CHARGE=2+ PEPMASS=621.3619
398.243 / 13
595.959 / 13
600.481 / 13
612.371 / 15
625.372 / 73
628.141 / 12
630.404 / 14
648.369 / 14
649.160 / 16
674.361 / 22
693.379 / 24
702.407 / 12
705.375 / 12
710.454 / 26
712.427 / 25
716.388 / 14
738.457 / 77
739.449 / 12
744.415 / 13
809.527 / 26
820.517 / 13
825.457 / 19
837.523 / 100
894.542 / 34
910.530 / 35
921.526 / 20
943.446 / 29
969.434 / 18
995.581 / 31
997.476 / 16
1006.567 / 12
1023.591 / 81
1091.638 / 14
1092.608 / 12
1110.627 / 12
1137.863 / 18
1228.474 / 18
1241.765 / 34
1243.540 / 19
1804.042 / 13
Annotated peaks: b3 398.243 | b5 625.372 | a6 710.454 | b6 738.457 | b6 isotope 739.449 | a7 809.527 | b7 837.523 | b8 894.542 | a9 995.581 | b9-NH3 1006.567 | b9 1023.591 | b10-H2O 1092.608 | b10 1110.627
Match: QRLINLVGESL, 0.99
Modified residues: none
Precursor mass error: -3.8 ppm
Observed mass: 1240.709 Da
Order not fixed by the main ion series: Q1-L3, I4-N5

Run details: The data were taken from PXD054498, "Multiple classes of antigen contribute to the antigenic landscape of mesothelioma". Sample source (organism): Homo sapiens. The sample: material: pleural effusion cells; clinical group: epithelioid malignant pleural mesothelioma; extract: HLA class I peptides (W6/32 immunoprecipitation). Was there a digestion step? No, the peptides were measured without protease treatment. Note that the instrument was Bruker Daltonics timsTOF series.